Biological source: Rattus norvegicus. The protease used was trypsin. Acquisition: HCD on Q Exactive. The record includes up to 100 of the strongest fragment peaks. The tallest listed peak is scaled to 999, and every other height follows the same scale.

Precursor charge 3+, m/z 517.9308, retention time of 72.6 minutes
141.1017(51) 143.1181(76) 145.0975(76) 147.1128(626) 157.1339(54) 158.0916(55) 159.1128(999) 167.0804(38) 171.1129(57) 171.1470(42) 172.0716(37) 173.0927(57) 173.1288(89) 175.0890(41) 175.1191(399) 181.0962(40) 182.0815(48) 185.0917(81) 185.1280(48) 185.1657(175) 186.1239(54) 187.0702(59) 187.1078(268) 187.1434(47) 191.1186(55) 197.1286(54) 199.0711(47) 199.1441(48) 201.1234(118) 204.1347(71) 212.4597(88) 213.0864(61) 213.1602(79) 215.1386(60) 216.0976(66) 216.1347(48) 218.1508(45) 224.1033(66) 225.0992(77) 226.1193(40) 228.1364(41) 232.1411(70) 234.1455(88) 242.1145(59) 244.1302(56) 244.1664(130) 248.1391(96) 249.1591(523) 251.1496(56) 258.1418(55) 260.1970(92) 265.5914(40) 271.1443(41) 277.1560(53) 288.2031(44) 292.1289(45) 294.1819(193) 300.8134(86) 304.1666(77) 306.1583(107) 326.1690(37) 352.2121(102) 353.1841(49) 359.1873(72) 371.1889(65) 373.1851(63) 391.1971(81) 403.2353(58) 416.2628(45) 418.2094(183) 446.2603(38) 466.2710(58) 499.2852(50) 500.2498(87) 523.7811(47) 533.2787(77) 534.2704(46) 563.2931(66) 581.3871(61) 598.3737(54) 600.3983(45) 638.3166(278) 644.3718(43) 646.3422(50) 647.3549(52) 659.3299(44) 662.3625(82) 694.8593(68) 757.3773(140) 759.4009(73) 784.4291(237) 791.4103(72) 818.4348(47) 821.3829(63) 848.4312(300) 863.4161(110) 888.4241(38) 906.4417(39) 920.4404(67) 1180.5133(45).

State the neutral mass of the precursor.
From (m/z − 1.00728) × 3 we get 1550.771 Da.

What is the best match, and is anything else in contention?
YLGGDDLDTSAIRR
ID confidence: 99%

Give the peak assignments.
158.09 -> y1-17; 175.12 -> y1; 249.16 -> a2; 277.16 -> b2; 352.21 -> y6^2; 373.19 -> b4-18; 391.20 -> b4; 466.27 -> y8^2; 523.78 -> y9^2; 638.32 -> y12^2; 694.86 -> y13^2; 818.43 -> y7

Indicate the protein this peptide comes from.
ATP-binding cassette sub-family C member 2 (Abcc2, Q63120), residues 612 to 625; it is shared, with other genes numbering 1.

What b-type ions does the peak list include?
b2 and b4.

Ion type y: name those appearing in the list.
y1, y6, y7, y8, y9, y12 and y13.

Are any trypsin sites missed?
The number of missed sites is 1: after R13.